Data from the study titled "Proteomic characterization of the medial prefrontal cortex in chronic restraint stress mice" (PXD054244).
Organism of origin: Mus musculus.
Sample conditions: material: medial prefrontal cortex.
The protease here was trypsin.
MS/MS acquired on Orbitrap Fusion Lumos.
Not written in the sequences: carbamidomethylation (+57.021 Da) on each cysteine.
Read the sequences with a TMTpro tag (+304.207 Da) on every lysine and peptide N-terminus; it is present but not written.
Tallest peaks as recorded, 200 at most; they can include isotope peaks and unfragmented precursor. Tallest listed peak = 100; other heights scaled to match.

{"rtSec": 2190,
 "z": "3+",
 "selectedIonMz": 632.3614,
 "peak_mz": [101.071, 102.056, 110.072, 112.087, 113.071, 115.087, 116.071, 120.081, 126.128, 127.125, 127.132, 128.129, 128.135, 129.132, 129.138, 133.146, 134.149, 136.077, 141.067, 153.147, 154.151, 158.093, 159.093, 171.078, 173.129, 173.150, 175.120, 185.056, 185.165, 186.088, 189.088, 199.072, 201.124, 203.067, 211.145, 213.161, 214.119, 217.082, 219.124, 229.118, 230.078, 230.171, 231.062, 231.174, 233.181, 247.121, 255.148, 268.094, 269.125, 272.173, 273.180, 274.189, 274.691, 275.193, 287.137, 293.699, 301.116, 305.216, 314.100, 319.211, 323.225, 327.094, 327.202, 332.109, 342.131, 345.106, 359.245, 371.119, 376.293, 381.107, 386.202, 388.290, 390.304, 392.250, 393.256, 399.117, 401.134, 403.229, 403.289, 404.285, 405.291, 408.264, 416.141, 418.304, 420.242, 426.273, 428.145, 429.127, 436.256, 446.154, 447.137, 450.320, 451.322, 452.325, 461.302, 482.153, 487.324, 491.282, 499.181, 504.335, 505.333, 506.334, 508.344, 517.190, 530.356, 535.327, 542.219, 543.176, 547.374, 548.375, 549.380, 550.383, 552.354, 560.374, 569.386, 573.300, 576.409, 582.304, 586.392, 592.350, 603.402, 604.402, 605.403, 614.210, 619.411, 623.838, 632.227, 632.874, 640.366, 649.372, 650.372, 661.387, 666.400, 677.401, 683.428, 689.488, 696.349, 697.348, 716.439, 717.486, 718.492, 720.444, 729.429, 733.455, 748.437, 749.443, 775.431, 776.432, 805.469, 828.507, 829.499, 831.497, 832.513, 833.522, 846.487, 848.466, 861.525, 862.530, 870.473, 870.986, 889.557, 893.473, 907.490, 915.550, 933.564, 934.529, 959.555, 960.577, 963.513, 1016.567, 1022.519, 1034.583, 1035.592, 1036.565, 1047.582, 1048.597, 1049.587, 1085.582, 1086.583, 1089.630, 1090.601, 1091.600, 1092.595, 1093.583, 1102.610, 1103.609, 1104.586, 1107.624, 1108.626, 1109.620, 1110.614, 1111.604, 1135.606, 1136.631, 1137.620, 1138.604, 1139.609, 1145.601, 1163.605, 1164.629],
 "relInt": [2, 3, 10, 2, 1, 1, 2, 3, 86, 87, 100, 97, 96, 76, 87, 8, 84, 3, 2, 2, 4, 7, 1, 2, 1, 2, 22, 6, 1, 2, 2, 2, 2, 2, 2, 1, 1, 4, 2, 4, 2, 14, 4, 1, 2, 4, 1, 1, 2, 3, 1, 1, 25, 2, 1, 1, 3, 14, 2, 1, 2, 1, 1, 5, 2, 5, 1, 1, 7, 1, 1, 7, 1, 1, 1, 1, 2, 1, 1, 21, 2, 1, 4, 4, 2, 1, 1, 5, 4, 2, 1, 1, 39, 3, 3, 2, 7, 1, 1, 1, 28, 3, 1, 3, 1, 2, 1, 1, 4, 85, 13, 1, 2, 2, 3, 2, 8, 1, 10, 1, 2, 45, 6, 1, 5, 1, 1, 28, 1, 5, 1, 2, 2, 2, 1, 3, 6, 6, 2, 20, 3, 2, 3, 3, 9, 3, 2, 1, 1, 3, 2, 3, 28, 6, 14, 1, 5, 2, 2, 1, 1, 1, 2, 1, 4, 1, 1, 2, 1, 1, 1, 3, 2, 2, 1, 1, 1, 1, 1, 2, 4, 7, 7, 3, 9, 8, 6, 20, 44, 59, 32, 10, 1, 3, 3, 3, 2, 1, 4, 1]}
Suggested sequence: VTVLDTNDNAPK (prob. 90%)
Molecular formula: C70[13C]14H141N17[15N]4O27 | Monoisotopic mass: 1894.0657 Da | Precursor error: -1.7 ppm | Backbone bonds with an ion: 10 of 11 | Organism: Mus musculus | Order not fixed by the main ion series: N7-D8
Peaks accounted for:
451.322  y1
548.375  y2
274.691  y2^2+
619.411  y3
733.455  y4
404.285  b1
505.333  b2
604.402  b3
717.486  b4
832.513  b5
933.564  b6
487.324  b2-H2O
586.392  b3-H2O
915.550  b6-H2O
1145.601  b8-NH3
376.293  a1
576.409  a3
689.488  a4
158.093  internal-NA-CO
173.129  internal-TV-CO
185.165  internal-VL-CO
186.088  internal-NA
189.088  internal-DT-CO
199.072  internal-DT-H2O
201.124  internal-TV
213.161  internal-VL
217.082  internal-DT
229.118  internal-LD
230.078  internal-ND
301.116  internal-DNA
446.154  internal-DTND
305.216  whole tag
126.128  reporter
127.125  reporter
127.132  reporter
128.129  reporter
128.135  reporter
129.132  reporter
129.138  reporter
133.146  reporter
134.149  reporter
275.193  y2^2+ 13C
405.291  b1 13C
452.325  y1 13C
506.334  b2 13C
549.380  y2 13C
550.383  y2 13C2
605.403  b3 13C
718.492  b4 13C
833.522  b5 13C
Likely interfering peptide: MVGGVLVER (2+, m/z 632.38): y1 175.120, y3 403.229, b2 535.327, b3 592.350, b4 649.372, y7 729.429, b5 748.437, b6 861.525, b8 1089.630